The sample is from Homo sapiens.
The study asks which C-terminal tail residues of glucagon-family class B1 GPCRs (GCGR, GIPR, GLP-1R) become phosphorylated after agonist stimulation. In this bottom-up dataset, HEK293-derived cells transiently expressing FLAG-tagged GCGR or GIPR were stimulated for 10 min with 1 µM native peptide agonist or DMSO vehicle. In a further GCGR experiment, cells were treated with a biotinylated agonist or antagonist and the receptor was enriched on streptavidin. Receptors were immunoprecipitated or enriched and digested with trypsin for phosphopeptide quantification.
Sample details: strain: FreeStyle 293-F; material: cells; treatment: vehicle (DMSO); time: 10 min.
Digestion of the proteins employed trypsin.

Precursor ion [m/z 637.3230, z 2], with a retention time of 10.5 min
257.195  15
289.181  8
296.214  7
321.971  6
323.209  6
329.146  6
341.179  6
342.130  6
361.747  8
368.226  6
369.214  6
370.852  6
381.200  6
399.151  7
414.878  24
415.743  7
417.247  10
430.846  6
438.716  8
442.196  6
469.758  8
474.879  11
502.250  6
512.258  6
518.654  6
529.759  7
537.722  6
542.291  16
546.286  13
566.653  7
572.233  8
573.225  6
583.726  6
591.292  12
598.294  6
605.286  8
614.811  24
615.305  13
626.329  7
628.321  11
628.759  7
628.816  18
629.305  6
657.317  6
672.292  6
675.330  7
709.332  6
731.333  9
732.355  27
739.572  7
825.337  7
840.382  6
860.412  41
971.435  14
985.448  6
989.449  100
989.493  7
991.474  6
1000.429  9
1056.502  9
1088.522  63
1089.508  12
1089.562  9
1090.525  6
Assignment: (+57.02)-KVEGAGEEQAAK (prob. 0.90)
Chemical formula: C52H88N16O21
Error: +0.4 ppm
Explained intensity: 51%
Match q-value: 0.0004
Taxon: Homo sapiens
Observed mass: 1272.631 Da
Residues the ladder does not order: G4-A5, A11-K12
Ions assigned: [(289.181, "y3"), (417.247, "y4"), (546.286, "y5"), (675.330, "y6"), (732.355, "y7"), (860.412, "y9"), (989.449, "y10"), (1088.522, "y11"), (542.291, "b5"), (985.448, "b9"), (1056.502, "b10"), (657.317, "y6-H2O"), (971.435, "y10-H2O"), (840.382, "b8-NH3"), (257.195, "a2"), (628.321, "parent-H2O(2+)"), (628.816, "parent-NH3(2+)"), (329.146, "int EQA")]